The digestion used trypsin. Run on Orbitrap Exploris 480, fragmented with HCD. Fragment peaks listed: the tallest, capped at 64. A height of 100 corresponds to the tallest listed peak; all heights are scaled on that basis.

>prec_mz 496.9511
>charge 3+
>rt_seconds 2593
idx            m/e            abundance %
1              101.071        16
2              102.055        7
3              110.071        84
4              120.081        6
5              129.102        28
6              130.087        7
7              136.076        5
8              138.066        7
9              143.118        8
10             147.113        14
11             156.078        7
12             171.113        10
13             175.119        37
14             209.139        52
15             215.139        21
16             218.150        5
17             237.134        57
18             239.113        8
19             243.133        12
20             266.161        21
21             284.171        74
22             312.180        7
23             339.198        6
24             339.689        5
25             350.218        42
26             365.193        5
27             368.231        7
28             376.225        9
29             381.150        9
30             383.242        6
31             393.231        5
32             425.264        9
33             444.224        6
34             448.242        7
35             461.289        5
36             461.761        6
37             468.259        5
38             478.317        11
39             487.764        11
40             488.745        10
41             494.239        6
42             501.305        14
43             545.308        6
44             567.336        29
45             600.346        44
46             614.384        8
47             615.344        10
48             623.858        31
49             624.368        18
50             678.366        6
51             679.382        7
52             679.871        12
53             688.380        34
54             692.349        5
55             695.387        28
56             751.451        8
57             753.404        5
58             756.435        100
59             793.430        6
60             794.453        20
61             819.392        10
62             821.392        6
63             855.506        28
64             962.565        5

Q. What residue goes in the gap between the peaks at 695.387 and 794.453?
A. Observed difference: 99.066. Matching residue: valine (V). Residue mass: 99.068.

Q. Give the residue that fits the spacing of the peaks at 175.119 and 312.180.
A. The residue mass of histidine (H) is 137.059, which matches the gap of 137.061.

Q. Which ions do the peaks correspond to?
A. 101.071 is immonium Q; 102.055 is immonium E; 110.071 is immonium H; 175.119 is y1; 215.139 is a2; 243.133 is b2; 284.171 is y5++; 312.180 is y2; 339.689 is y6-NH3++; 425.264 is y3; 461.761 is b8++; 567.336 is y5; 615.344 is y11-NH3++; 623.858 is y11++; 678.366 is b6-NH3; 679.382 is y12-H2O++; 679.871 is y12-NH3++; 688.380 is y12++; 695.387 is b6; 794.453 is b7; 962.565 is y9

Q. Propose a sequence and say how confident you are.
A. {"IEQRPAVQAALHR": 0.99}
Likely interfering peptide: DQHLPSVAK, 2+, precursor 497.77. Ions: 147.113 is y1; 218.150 is y2; 381.150 is b3; 494.239 is b4; 501.305 is y5; 614.384 is y6; 751.451 is y7